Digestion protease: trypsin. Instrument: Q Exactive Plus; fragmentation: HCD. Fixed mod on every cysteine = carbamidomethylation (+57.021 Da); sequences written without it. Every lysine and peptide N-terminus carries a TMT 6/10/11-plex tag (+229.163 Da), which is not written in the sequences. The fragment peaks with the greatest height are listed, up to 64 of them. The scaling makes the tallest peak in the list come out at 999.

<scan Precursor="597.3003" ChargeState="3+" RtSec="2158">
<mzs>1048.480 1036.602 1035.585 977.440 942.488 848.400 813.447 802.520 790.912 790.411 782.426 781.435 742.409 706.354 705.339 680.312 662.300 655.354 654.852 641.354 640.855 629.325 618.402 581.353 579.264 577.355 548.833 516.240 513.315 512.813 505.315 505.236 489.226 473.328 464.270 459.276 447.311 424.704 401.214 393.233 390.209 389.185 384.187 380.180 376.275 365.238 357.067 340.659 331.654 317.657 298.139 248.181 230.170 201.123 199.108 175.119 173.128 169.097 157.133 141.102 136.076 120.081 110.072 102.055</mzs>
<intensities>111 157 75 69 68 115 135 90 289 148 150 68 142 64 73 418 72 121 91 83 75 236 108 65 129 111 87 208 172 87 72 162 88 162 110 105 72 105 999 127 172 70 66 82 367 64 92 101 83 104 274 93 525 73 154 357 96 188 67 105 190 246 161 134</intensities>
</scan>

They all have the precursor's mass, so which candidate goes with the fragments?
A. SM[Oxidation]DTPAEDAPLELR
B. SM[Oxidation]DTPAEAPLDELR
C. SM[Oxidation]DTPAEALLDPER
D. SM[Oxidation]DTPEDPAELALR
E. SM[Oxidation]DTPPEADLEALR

Option C, SM[Oxidation]DTPAEALLDPER. Matches among the b and y ions: 7 for A, 9 for B, 12 for C, 3 for D and 3 for E.

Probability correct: 99%
Matched peaks:
175.119 y1
401.214 y3
516.240 y4
629.325 y5
742.409 y6
813.447 y7
942.488 y8
579.264 b3
680.312 b4
848.400 b6
977.440 b7
1048.480 b8
384.187 y3-NH3
662.300 b4-H2O
298.139 internal PAE
102.055 imm(E)
230.170 tag ion